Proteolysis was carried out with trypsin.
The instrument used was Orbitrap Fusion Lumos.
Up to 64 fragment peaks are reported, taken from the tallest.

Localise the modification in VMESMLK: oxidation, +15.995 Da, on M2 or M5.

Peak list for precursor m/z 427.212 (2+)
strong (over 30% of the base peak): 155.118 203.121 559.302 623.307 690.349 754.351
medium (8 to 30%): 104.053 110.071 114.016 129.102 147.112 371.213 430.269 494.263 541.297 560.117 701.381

When tested against y4+ at 494.263 and y5+ at 623.307, the placement at M5 holds and the placement at M2 does not. The residue carrying it is M5: VMESM(ox)LK.

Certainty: near certain, 99%
Fragment matches: 147.11 is y1+, 494.26 is y4+, 623.31 is y5+, 754.35 is y6+, 129.10 is y1-H2O+, 430.27 is y4-CH4SO+, 690.35 is y6-CH4SO+, 203.12 is a2+, 104.05 is imm. M